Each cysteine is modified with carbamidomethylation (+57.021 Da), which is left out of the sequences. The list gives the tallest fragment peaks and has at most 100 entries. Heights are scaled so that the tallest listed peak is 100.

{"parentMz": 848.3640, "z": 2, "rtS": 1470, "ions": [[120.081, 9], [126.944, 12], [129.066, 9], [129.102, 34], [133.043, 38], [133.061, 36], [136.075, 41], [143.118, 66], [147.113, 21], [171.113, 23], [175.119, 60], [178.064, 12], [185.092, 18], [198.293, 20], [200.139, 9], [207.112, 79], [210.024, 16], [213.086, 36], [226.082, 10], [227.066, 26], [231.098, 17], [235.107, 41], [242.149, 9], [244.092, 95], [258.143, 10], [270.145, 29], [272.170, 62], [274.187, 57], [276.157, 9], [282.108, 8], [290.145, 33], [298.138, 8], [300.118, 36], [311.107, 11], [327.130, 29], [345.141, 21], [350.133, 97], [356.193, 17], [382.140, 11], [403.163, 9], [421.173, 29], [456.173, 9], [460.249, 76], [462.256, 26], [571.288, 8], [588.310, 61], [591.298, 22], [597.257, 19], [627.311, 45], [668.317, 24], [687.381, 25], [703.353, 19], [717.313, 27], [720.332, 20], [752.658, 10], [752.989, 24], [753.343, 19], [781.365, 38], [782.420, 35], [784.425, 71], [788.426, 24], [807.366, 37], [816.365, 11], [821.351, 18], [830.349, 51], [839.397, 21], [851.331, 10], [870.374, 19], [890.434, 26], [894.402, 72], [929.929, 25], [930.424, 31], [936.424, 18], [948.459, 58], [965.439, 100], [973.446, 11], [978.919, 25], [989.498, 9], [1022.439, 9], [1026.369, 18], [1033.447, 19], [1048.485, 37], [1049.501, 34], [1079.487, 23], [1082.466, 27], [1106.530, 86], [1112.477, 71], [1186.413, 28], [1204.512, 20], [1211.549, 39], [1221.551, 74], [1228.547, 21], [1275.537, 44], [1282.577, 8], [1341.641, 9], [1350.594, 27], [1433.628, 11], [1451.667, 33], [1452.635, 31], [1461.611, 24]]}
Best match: SFDAYM[Oxidation]ASSEESVEK
Reliability: very likely
Alternative assignments: none in contention
Formula: C71H106N16O30S | Monoisotopic mass: 1694.6981 Da | Error: +9.0 ppm | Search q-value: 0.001 | Observed mass: 1694.713 Da
Interpreted peaks:
* 147.113 = y(1)
* 276.157 = y(2)
* 462.256 = y(4)
* 591.298 = y(5)
* 720.332 = y(6)
* 807.366 = y(7)
* 894.402 = y(8)
* 965.439 = y(9)
* 1112.477 = y(10)
* 1275.537 = y(11)
* 1461.611 = y(13)
* 235.107 = b(2)
* 350.133 = b(3)
* 421.173 = b(4)
* 129.102 = y(1)-H2O
* 258.143 = y(2)-H2O
* 1282.577 = y(12)-CH4SO
* 403.163 = b(4)-H2O
* 207.112 = a(2)
* 382.140 = internal-AYM[Oxidation]
* 120.081 = Imm-F
* 136.075 = Imm-Y
Looks chimeric with: DQTEDGTCTVQGLDR (2+, m/z 847.87): y(1) 175.119, b(2) 244.092, y(2) 290.145, b(3) 345.141, y(4) 460.249, y(5) 588.310, y(6) 687.381, y(7) 788.426, y(8) 948.459, y(9) 1049.501, y(10) 1106.530, y(11) 1221.551, y(12) 1350.594

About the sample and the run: The digesting enzyme was trypsin. Fragmentation technique: HCD.